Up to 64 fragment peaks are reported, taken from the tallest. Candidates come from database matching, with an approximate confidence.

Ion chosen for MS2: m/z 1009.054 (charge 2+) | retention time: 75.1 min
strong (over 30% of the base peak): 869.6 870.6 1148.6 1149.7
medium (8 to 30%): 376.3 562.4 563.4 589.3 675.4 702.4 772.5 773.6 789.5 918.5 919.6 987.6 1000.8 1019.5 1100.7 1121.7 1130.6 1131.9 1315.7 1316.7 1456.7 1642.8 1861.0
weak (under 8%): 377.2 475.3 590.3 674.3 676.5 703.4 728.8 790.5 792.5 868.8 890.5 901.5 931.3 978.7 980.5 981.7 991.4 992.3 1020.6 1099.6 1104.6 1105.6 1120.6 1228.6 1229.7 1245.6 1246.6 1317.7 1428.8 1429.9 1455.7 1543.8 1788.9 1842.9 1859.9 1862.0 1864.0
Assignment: (+229.16)-GTSNLSETEPPLWK(+229.16)
Reliability: 0.99
Elemental formula: C85[13C]8H147N19[15N]2O28
Calculated mass: 2016.0934 Da
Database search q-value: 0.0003
From protein: Protein LEG1 homolog (LEG1, Q6P5S2)
Location: 21-34
What each peak is: [(376.3, "y1"), (377.2, "y1 13C"), (475.3, "b3"), (562.4, "y2"), (563.4, "y2 13C"), (589.3, "b4"), (590.3, "b4 13C"), (674.3, "a5"), (675.4, "y3"), (676.5, "y3 13C"), (702.4, "b5"), (703.4, "b5 13C"), (772.5, "y4"), (789.5, "b6"), (790.5, "b6 13C"), (869.6, "y5"), (890.5, "a7"), (901.5, "b7-NH3"), (918.5, "b7"), (919.6, "b7 13C"), (980.5, "y6-H2O"), (981.7, "y6-NH3"), (991.4, "a8"), (1019.5, "b8"), (1099.6, "y7"), (1120.6, "a9"), (1130.6, "b9-H2O"), (1148.6, "b9"), (1245.6, "b10"), (1315.7, "y9"), (1428.8, "y10"), (1455.7, "b12")]

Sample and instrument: The sample material stems from Homo sapiens. Proteolytic enzyme: trypsin. The mass spectrometer used was Orbitrap Fusion Lumos, with CID as the fragmentation method. Fragments were measured at unit resolution, so match them within 0.5 m/z.